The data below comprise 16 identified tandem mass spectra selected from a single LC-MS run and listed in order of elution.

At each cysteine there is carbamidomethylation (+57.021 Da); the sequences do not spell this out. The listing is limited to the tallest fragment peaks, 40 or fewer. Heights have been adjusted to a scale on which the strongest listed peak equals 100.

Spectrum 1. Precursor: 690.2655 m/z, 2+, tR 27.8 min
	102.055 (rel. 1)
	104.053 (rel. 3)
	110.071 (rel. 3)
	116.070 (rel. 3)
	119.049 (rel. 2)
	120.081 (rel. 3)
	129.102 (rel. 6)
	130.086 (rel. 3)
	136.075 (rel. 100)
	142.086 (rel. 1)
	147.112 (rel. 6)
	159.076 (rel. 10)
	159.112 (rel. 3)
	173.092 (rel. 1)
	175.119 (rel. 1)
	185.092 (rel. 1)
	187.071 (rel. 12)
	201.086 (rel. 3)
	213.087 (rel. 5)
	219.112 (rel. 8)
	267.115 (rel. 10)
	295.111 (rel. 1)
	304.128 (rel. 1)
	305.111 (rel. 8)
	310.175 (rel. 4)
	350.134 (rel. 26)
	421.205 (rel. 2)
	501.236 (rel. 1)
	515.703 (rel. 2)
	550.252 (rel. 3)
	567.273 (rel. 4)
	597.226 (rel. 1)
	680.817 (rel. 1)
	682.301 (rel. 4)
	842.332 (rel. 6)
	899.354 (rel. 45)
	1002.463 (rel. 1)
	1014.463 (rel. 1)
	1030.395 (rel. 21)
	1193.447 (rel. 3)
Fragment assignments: 102.055 (imm(E)) | 104.053 (imm(M)) | 129.102 (y1-H2O) | 130.086 (y1-NH3) | 136.075 (imm(Y)) | 147.112 (y1) | 159.076 (a2) | 187.071 (b2) | 267.115 (internal YM-CO) | 295.111 (internal YM) | 310.175 (y2) | 350.134 (b3) | 421.205 (y3-H2O) | 515.703 (y8++) | 550.252 (y4-NH3) | 567.273 (y4) | 597.226 (y9++) | 682.301 (y5) | 842.332 (y6) | 899.354 (y7) | 1030.395 (y8) | 1193.447 (y9)
Proposed peptide: DAYMGCDQEYK - high, 99%
Modifications: only the fixed ones; Protein: U5 small nuclear ribonucleoprotein 200 kDa helicase (SNRNP200, O75643); Stretches of unproven order: D1-A2, Q8-E9

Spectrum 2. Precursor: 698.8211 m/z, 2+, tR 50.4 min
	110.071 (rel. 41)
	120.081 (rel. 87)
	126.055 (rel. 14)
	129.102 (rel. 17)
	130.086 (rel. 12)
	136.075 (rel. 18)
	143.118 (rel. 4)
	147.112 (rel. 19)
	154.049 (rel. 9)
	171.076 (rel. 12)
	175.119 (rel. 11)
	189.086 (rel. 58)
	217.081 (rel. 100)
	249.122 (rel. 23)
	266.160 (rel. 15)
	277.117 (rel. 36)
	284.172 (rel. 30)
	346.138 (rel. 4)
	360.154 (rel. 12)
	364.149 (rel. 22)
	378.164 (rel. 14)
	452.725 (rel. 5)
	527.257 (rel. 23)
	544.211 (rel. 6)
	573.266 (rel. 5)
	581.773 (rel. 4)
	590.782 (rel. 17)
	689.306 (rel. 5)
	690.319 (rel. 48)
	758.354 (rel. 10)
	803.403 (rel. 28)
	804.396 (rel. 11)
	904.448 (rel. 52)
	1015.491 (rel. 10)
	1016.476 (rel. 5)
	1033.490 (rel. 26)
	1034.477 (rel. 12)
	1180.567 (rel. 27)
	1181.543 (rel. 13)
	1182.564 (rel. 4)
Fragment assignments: 110.071 (imm(H)) | 120.081 (imm(F)) | 129.102 (y1-H2O) | 130.086 (y1-NH3) | 136.075 (imm(Y)) | 147.112 (y1) | 189.086 (a2) | 217.081 (b2) | 249.122 (internal EF-CO) | 266.160 (y2-H2O) | 277.117 (internal EF) | 284.172 (y2) | 346.138 (b3-H2O) | 360.154 (internal FET-H2O) | 364.149 (b3) | 378.164 (internal FET) | 452.725 (y7++) | 527.257 (y4) | 544.211 (internal YNEH) | 581.773 (y9-H2O++) | 590.782 (y9++) | 689.306 (b6-H2O) | 690.319 (y5) | 803.403 (y6) | 904.448 (y7) | 1015.491 (y8-H2O) | 1016.476 (y8-NH3) | 1033.490 (y8) | 1180.567 (y9)
Proposed peptide: SEFETLYNEHK - high, 99%
Modifications: none; Protein: Dual specificity protein kinase CLK3 (CLK3, P49761); Stretches of unproven order: S1-E2, N8-E9

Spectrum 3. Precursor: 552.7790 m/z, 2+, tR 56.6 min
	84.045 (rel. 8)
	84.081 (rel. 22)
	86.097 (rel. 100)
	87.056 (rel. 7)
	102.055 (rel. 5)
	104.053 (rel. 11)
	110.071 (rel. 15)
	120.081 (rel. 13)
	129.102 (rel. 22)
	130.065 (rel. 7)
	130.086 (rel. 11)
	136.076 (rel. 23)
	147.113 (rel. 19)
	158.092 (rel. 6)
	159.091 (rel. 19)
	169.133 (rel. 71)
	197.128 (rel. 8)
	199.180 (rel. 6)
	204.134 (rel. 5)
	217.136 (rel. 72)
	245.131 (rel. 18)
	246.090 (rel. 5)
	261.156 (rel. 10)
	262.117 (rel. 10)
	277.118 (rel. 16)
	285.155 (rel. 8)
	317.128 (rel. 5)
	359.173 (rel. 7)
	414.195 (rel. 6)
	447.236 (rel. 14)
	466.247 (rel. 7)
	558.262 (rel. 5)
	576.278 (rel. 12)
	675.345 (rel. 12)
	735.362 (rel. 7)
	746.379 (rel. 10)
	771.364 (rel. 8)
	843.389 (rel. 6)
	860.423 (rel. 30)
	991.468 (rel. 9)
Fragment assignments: 84.045 (imm(E-H2O)) | 84.081 (imm(K-NH3)) | 86.097 (imm(L/I)) | 87.056 (imm(N)) | 102.055 (imm(E)) | 104.053 (imm(M)) | 129.102 (y1-H2O) | 130.086 (y1-NH3) | 147.113 (y1) | 159.091 (imm(W)) | 217.136 (a2) | 245.131 (b2) | 246.090 (internal MN) | 261.156 (y2) | 285.155 (internal NAV) | 317.128 (internal MNA) | 359.173 (b3) | 414.195 (internal NAVE) | 447.236 (y3) | 558.262 (y4-H2O) | 576.278 (y4) | 675.345 (y5) | 746.379 (y6) | 843.389 (y7-NH3) | 860.423 (y7) | 991.468 (y8)
Proposed peptide: IMNAVEWNK - high, 99%
Modifications: none; Protein: eIF5-mimic protein 1 (BZW2, Q9Y6E2); Stretches of unproven order: none

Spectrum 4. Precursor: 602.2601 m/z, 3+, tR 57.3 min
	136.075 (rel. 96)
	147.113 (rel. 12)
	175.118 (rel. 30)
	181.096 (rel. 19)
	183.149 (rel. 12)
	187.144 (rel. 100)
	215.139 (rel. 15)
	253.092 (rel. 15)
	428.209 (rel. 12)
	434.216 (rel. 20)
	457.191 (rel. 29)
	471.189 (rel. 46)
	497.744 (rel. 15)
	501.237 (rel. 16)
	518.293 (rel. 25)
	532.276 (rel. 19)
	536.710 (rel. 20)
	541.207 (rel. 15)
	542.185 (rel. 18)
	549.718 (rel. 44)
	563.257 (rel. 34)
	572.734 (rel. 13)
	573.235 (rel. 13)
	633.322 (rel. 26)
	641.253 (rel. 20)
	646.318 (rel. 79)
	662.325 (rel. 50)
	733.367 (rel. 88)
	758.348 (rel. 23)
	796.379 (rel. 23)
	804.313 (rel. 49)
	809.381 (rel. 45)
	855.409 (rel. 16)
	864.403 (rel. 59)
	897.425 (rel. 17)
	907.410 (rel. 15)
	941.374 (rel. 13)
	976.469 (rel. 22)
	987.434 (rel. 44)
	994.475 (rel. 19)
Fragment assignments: 136.075 (imm(Y)) | 175.118 (y1) | 253.092 (internal DH) | 434.216 (y3) | 471.189 (b8++) | 501.237 (y8++) | 536.710 (b9++) | 542.185 (b5) | 563.257 (y4) | 641.253 (b6) | 662.325 (y5) | 733.367 (y6) | 758.348 (y12++) | 804.313 (b7) | 864.403 (y7) | 941.374 (b8)
Proposed peptide: SSDHDVYHMAVEMQR - high, 99%
Modifications: none; Protein: Bromodomain-containing protein 8 (BRD8, Q9H0E9); Stretches of unproven order: S1-D3, H4-D5, M13-Q14

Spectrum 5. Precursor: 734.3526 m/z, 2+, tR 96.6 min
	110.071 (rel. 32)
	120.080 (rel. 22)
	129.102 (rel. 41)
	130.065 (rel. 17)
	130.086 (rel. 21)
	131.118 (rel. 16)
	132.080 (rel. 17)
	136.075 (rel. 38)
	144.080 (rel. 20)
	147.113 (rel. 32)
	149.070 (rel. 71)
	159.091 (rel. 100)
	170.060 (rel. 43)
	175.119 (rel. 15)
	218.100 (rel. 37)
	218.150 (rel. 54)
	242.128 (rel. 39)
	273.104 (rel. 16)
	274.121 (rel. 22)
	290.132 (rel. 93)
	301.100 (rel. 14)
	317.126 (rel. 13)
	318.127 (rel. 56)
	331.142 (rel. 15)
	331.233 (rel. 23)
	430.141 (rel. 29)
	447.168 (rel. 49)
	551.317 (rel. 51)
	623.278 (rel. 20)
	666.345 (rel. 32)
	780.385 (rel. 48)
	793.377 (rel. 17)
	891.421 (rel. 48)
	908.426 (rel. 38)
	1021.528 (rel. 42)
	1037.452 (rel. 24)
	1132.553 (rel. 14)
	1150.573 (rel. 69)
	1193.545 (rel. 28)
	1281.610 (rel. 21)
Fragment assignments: 129.102 (y1-H2O) | 130.086 (y1-NH3) | 136.075 (imm(Y)) | 147.113 (y1) | 159.091 (imm(W)) | 218.150 (y2) | 290.132 (a2) | 318.127 (b2) | 331.233 (y3) | 447.168 (b3) | 551.317 (y5) | 666.345 (y6) | 780.385 (y7) | 891.421 (y8-NH3) | 1021.528 (y9) | 1132.553 (y10-H2O) | 1150.573 (y10) | 1281.610 (y11)
Proposed peptide: WMELQNN(deam)GYIAK - high, 99%
Modifications: deamidation on N7; Protein: General transcription and DNA repair factor IIH helicase/translocase subunit XPB (ERCC3, P19447); Stretches of unproven order: L4-Q5, G8-Y9

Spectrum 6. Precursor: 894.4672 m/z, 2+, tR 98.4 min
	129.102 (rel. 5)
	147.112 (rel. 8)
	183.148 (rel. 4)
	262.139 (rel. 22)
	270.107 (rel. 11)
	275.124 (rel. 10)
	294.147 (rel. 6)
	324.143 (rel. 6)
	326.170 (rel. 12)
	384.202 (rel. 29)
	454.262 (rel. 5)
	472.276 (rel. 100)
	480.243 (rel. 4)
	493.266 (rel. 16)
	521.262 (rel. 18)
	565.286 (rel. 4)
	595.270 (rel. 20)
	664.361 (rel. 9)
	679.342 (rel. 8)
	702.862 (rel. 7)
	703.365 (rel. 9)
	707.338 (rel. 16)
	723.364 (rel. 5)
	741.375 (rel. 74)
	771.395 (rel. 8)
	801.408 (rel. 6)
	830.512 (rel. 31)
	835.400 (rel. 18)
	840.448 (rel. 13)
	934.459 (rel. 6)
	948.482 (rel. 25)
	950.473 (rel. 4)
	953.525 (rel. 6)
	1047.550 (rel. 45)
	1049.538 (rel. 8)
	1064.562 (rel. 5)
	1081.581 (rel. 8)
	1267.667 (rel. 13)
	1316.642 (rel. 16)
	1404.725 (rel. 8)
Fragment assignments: 129.102 (y1-H2O) | 147.112 (y1) | 262.139 (y2) | 270.107 (internal PGD) | 275.124 (internal HH) | 324.143 (internal HW) | 326.170 (internal DPL) | 384.202 (b3) | 454.262 (y4-H2O) | 472.276 (y4) | 480.243 (internal PGDPL) | 493.266 (a4) | 521.262 (b4) | 565.286 (internal HWQI) | 595.270 (internal PGDPLD) | 679.342 (a5) | 702.862 (y12++) | 703.365 (y12++ M+1) | 707.338 (b5) | 723.364 (y7-H2O) | 741.375 (y7) | 771.395 (y13++) | 835.400 (b6) | 840.448 (y8) | 948.482 (b7) | 953.525 (y9) | 1047.550 (b8) | 1064.562 (y10-NH3) | 1081.581 (y10) | 1267.667 (y11) | 1316.642 (b11) | 1404.725 (y12)
Proposed peptide: VFHHWQIVPGDPLDK - high, 99%
Modifications: none; Protein: 116 kDa U5 small nuclear ribonucleoprotein component (EFTUD2, Q15029); Stretches of unproven order: V1-F2, P9-D11, P12-L13

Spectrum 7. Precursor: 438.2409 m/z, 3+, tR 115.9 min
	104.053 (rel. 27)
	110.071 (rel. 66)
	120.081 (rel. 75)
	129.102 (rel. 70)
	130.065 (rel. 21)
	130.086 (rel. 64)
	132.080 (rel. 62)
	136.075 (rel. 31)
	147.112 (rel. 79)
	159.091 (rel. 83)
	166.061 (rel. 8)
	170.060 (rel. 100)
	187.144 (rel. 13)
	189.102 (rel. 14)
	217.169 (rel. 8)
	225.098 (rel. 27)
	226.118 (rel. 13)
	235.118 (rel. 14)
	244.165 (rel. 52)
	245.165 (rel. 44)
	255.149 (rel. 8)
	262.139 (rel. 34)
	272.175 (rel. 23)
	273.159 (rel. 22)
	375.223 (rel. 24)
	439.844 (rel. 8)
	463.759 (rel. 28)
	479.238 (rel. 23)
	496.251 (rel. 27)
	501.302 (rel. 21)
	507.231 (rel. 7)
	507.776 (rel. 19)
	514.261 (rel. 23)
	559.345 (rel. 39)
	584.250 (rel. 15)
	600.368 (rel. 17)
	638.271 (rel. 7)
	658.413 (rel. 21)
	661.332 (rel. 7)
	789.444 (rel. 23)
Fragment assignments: 104.053 (imm(M)) | 110.071 (imm(H)) | 129.102 (y1-H2O) | 130.086 (y1-NH3) | 147.112 (y1) | 159.091 (imm(W)) | 225.098 (internal SH) | 262.139 (y2) | 272.175 (a2) | 375.223 (y3) | 463.759 (y8++) | 559.345 (y5) | 658.413 (y6)
Proposed peptide: WISHMVALLDK - high, 99%
Modifications: none; Protein: DNA-dependent protein kinase catalytic subunit (PRKDC, P78527); Stretches of unproven order: W1-S3, H4-M5, A7-L8

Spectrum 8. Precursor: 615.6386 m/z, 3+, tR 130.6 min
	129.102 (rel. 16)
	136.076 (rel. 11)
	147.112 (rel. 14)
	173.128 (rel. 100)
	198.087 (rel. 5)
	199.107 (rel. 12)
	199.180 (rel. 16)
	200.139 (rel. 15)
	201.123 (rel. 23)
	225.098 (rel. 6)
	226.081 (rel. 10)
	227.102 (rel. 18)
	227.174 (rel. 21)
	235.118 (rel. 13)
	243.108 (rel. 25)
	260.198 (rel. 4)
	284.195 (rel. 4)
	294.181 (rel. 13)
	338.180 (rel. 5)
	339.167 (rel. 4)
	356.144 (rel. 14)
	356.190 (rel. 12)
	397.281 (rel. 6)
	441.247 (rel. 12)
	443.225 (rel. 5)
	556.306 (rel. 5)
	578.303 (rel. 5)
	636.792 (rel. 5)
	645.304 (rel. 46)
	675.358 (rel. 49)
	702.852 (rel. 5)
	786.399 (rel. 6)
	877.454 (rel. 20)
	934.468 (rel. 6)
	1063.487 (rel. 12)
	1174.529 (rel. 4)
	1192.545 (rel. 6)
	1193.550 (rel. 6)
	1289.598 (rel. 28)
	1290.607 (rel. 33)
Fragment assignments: 129.102 (y1-H2O) | 147.112 (y1) | 173.128 (a2) | 199.107 (internal PE-CO) | 201.123 (b2) | 227.102 (internal PE) | 235.118 (internal PH) | 243.108 (internal QN) | 294.181 (y2) | 338.180 (y5++) | 356.144 (internal PEE) | 356.190 (internal IQN) | 441.247 (y3) | 443.225 (b4) | 556.306 (b5) | 578.303 (y4) | 636.792 (y10-NH3++) | 645.304 (y10++) | 675.358 (y5) | 786.399 (y6-NH3) | 934.468 (y7) | 1063.487 (y8) | 1174.529 (y9-H2O) | 1192.545 (y9) | 1193.550 (y9 M+1) | 1289.598 (y10) | 1290.607 (y10 M+1)
Proposed peptide: SIQNLPEEMQPHFFK - high, 99%
Modifications: none; Protein: Actin-related protein 6 (ACTR6, Q9GZN1); Stretches of unproven order: S1-I2, Q3-N4, M9-Q10

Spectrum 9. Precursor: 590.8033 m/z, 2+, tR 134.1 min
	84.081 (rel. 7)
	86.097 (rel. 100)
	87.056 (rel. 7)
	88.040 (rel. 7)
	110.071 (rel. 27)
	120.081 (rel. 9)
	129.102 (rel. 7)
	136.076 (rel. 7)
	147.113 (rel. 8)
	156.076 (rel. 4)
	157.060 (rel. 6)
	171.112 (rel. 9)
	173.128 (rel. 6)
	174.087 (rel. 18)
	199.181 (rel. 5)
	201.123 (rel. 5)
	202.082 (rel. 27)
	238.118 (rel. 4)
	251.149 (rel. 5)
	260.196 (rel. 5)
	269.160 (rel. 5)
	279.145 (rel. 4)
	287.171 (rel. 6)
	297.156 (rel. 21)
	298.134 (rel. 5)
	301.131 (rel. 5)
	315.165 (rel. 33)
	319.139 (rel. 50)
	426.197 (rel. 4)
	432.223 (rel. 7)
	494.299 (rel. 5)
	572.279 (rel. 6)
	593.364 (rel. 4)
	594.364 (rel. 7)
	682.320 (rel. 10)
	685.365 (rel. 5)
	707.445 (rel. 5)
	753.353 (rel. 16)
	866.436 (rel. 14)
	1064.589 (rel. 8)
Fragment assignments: 86.097 (imm(L/I)) | 87.056 (a1) | 110.071 (imm(H)) | 136.076 (imm(Y)) | 173.128 (internal SL-CO) | 174.087 (a2) | 201.123 (internal SL) | 202.082 (b2) | 251.149 (internal IH) | 287.171 (a3) | 297.156 (b3-H2O) | 301.131 (y2-H2O) | 315.165 (b3) | 319.139 (y2) | 432.223 (y3) | 682.320 (y5) | 753.353 (y6) | 866.436 (y7)
Proposed peptide: NSLLASYIHY - high, 99%
Modifications: none; Protein: Dedicator of cytokinesis protein 7 (DOCK7, Q96N67); Stretches of unproven order: N1-S2, S6-Y7, H9-Y10

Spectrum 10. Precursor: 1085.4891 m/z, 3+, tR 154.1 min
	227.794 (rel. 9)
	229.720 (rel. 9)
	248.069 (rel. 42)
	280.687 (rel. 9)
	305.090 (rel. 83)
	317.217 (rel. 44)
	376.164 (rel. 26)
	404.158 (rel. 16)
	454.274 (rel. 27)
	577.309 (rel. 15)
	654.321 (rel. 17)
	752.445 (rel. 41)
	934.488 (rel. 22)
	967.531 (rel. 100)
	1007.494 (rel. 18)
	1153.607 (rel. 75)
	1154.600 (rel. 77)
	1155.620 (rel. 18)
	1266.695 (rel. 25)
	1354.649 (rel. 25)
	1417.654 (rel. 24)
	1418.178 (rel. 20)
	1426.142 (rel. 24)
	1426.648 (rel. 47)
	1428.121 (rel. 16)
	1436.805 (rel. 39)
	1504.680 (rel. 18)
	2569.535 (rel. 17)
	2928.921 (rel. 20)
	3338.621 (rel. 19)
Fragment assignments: 248.069 (b2) | 305.090 (b3) | 317.217 (y3) | 376.164 (a4) | 404.158 (b4) | 454.274 (y4) | 577.309 (y10++) | 752.445 (y7) | 967.531 (y9) | 1153.607 (y10) | 1266.695 (y11) | 1417.654 (y27-NH3++) | 1426.142 (y27++) | 1426.648 (y27++ M+1) | 1436.805 (y13)
Proposed peptide: SCGVGSGNCSNSSSSNFEGLLWSQGQLHGLK - fairly high, 90%
Modifications: only the fixed ones; Protein: Ribosomal biogenesis protein LAS1L (LAS1L, Q9Y4W2); Stretches of unproven order: S1-C2, G5-E18, G19-L20, S23-Q24, G25-L27, G29-K31

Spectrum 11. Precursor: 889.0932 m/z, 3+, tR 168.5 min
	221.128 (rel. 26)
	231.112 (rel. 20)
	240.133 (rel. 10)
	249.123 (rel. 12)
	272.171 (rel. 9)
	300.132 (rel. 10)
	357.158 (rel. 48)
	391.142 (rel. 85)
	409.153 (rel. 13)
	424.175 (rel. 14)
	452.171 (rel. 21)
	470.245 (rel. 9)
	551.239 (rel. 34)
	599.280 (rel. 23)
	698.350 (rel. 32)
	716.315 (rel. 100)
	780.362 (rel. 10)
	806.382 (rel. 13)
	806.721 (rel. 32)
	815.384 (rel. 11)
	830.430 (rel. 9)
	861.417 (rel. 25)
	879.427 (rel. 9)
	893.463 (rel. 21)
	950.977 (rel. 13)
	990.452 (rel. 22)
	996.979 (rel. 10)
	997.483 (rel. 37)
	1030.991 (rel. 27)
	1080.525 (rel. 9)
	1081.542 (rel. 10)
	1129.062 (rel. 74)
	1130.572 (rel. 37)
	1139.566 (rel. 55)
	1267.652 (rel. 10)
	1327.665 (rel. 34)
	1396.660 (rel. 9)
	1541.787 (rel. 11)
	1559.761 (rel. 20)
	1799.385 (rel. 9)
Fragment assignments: 221.128 (a2) | 231.112 (b2-H2O) | 249.123 (b2) | 357.158 (internal CPV) | 391.142 (b3-H2O) | 409.153 (b3) | 452.171 (internal PCGH) | 470.245 (internal PVCL) | 551.239 (internal PCGHV) | 599.280 (internal PVCLE) | 698.350 (internal PVCLEV) | 716.315 (y6) | 806.382 (y20+++) | 806.721 (y20+++ M+1) | 815.384 (y7) | 950.977 (y16++) | 1030.991 (y17++) | 1080.525 (y18++) | 1129.062 (y19++) | 1139.566 (y10) | 1267.652 (y11) | 1559.761 (y13)
Proposed peptide: FTCPVCLEVYEKPVQVPCGHVF - fairly high, 90%
Modifications: only the fixed ones; Protein: E3 ubiquitin-protein ligase RNF114 (RNF114, Q9Y508); Stretches of unproven order: F1-T2, L7-V9, Y10-E11, P13-Q15, P17-F22

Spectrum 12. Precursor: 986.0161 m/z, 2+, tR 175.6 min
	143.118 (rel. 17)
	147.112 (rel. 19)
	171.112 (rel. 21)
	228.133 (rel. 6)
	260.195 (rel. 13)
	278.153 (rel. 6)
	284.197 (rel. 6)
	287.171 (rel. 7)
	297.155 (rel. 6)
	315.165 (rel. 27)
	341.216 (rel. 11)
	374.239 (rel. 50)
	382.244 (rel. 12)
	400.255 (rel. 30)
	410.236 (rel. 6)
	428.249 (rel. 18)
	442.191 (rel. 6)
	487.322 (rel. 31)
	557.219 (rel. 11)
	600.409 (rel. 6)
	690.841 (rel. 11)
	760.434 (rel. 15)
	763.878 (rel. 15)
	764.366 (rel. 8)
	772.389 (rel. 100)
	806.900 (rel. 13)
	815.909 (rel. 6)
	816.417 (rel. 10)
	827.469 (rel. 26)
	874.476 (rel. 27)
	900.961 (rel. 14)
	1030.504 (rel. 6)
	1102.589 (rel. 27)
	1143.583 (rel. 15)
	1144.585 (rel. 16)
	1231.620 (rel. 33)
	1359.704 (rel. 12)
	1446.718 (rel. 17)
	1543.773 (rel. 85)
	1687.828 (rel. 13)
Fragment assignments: 143.118 (a2) | 147.112 (y1) | 171.112 (b2) | 228.133 (internal LN) | 260.195 (y2) | 284.197 (b3) | 341.216 (b4) | 374.239 (y3) | 400.255 (a5) | 410.236 (b5-H2O) | 428.249 (b5) | 442.191 (internal PSQE) | 487.322 (y4) | 557.219 (internal PSQED) | 600.409 (y5) | 760.434 (y6) | 763.878 (y13-NH3++) | 772.389 (y13++) | 806.900 (y14-H2O++) | 815.909 (y14++) | 816.417 (y14++ M+1) | 874.476 (y7) | 900.961 (y16++) | 1102.589 (y9) | 1231.620 (y10) | 1359.704 (y11) | 1446.718 (y12) | 1543.773 (y13) | 1687.828 (y15)
Proposed peptide: GILGSPSQEDLNCIINLK - high, 99%
Modifications: only the fixed ones; Protein: Mitogen-activated protein kinase 1 (MAPK1, P28482); Stretches of unproven order: G1-I2, D10-L11

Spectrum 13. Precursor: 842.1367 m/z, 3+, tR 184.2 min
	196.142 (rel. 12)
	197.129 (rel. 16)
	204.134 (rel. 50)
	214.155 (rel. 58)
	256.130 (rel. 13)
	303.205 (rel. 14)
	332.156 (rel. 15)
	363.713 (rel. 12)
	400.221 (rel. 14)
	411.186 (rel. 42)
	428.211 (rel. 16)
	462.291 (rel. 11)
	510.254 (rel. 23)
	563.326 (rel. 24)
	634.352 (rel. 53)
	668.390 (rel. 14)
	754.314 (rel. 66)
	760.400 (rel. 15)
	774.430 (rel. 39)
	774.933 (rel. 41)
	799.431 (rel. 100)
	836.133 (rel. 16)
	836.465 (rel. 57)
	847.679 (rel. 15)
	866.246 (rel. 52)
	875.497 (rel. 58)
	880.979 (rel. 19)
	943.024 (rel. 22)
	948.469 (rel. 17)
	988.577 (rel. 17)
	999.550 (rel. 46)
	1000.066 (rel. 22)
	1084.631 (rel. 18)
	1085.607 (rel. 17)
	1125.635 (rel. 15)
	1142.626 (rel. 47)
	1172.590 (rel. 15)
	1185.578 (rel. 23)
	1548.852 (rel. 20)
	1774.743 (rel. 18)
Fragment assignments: 204.134 (y2) | 214.155 (a2) | 303.205 (y3) | 400.221 (a4) | 411.186 (b4-NH3) | 428.211 (b4) | 510.254 (b5-NH3) | 563.326 (y11++) | 634.352 (y6) | 668.390 (y13++) | 760.400 (b14-NH3++) | 774.430 (y15++) | 774.933 (y15++ M+1) | 836.133 (precursor-H2O+++) | 836.465 (precursor-NH3+++) | 875.497 (y9) | 880.979 (b17-NH3++) | 943.024 (y18++) | 988.577 (y10) | 999.550 (y19++) | 1084.631 (y21++) | 1125.635 (y11) | 1172.590 (b11-NH3)
Proposed peptide: QIDAVLLSHPDPLHLGALPYAVGK - high, 99%
Modifications: none; Protein: Cleavage and polyadenylation specificity factor subunit 2 (CPSF2, Q9P2I0); Stretches of unproven order: Q1-D3, L7-H9, P10-D11, P12-L13, G16-L18, P19-A21, G23-K24

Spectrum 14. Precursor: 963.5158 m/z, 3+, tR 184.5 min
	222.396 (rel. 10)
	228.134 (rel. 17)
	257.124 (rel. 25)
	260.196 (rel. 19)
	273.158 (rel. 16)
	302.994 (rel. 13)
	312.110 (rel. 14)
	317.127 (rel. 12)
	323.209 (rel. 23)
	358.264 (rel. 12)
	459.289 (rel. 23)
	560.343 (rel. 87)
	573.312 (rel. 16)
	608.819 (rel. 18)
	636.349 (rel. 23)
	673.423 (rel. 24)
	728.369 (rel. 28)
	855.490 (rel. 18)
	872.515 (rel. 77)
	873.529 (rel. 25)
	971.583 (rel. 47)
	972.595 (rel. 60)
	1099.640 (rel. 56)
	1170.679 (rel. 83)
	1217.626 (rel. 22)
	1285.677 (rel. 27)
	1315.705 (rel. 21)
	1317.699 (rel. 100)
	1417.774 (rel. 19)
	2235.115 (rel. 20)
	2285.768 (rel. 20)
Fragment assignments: 228.134 (internal QV) | 257.124 (b2) | 260.196 (y2) | 323.209 (internal PPK) | 459.289 (y4) | 560.343 (y5) | 673.423 (y6) | 728.369 (b14-NH3++) | 855.490 (y8-NH3) | 872.515 (y8) | 971.583 (y9) | 1099.640 (y10) | 1170.679 (y11) | 1317.699 (y12)
Proposed peptide: QQPPKPQSPALDNAVM(ox)AQVQAITAQLK - fairly high, 90%
Modifications: oxidation on M16; Protein: SR-related and CTD-associated factor 4 (SCAF4, O95104); Stretches of unproven order: P3-V15, Q20-A21, A24-Q25, L26-K27

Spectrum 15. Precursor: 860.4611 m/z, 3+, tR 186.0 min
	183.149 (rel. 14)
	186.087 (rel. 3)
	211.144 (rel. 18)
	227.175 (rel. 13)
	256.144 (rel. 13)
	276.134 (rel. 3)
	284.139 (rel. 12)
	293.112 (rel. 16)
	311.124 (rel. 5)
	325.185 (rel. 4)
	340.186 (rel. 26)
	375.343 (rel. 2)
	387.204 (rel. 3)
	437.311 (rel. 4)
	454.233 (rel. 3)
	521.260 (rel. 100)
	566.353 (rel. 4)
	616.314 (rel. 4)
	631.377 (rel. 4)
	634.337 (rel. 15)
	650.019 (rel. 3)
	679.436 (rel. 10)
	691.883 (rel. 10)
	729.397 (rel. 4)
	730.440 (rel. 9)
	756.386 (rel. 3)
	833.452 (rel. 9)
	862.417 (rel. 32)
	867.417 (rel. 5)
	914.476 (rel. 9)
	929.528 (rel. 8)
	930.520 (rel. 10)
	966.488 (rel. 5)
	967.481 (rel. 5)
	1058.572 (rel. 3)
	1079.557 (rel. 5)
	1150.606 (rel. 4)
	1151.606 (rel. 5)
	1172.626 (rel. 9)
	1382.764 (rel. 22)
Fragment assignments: 325.185 (b3-H2O) | 387.204 (internal CLL) | 454.233 (internal PLNE) | 616.314 (b5) | 631.377 (y6) | 691.883 (y13++) | 729.397 (b6) | 730.440 (y7) | 833.452 (y15++) | 914.476 (b8) | 929.528 (y9) | 1058.572 (y10) | 1172.626 (y11) | 1382.764 (y13)
Proposed peptide: ITQCLLGQPWPLNEAQVQASVVK - fairly high, 90%
Modifications: only the fixed ones; Protein: Treacle protein (TCOF1, Q13428); Stretches of unproven order: I1-L5, G7-Q8, P9-W10, P11-L12, A15-Q16, Q18-K23

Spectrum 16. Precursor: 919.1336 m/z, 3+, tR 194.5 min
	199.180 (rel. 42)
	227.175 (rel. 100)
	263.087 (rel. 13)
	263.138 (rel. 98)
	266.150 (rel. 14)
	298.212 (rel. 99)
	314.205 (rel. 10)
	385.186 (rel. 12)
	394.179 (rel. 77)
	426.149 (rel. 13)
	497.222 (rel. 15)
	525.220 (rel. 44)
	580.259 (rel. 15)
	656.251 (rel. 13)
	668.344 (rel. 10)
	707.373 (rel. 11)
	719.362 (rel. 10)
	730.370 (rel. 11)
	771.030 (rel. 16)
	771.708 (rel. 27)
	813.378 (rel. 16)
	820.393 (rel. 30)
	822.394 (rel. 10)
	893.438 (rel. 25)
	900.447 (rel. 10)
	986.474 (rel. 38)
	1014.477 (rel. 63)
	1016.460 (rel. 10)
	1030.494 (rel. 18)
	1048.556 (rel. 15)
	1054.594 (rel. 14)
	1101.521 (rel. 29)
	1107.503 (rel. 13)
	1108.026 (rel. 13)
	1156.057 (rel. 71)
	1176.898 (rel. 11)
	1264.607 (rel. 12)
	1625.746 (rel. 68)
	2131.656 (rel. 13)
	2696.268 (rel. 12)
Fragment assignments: 199.180 (a2) | 227.175 (b2) | 298.212 (b3) | 707.373 (y6) | 813.378 (y14++) | 822.394 (y7) | 893.438 (y8) | 1014.477 (y18++) | 1030.494 (y9) | 1101.521 (y10) | 1156.057 (y21++) | 1264.607 (y11) | 1625.746 (y14)
Proposed peptide: LLAFPSVGPTFPTYYAHADTLCSVK - fairly high, 90%
Modifications: only the fixed ones; Protein: Midasin (MDN1, Q9NU22); Stretches of unproven order: P5-V7, G8-F11, P12-Y14, T20-K25

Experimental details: Taxonomy: Homo sapiens. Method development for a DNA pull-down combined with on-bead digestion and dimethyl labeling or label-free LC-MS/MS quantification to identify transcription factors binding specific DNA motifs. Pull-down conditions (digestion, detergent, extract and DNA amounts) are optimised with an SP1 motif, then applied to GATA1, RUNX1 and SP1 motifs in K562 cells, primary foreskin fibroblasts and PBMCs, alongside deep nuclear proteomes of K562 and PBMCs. Experimental condition: strain: K562; treatment: none (nuclear proteome); extract: nuclear extract, FASP digest; method: label-free, SAX fractionation; fraction: SAX pH 5. Precursors were fragmented using HCD.